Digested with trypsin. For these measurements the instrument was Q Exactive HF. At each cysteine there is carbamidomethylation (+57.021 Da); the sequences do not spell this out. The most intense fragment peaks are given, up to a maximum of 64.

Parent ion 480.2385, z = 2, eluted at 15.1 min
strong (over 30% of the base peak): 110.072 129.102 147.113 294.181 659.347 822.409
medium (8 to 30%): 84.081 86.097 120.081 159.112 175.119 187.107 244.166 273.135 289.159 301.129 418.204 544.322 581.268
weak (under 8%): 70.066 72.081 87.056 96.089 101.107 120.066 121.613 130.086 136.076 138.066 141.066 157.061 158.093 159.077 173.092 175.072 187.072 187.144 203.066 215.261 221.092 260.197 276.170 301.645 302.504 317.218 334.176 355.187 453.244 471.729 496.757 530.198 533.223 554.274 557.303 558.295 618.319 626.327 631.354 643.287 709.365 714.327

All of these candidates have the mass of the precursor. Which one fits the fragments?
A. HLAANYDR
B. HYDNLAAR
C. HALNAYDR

The answer is B.

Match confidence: 99%
Fragment ions:
y1 175.119
y5 544.322
y6 659.347
y7 822.409
b2 301.129
b4 530.198
b5 643.287
b6 714.327
y1-NH3 158.093
a2 273.135
prec-NH3²⁺ 471.729
Imm-L/I 86.097
Imm-N 87.056
Imm-H 110.072
Imm-Y 136.076
Probably co-isolated: DSKDSPVKYEGGR [z=3] - b2 203.066, y4 418.204, b5 533.223, y5 581.268, y6 709.365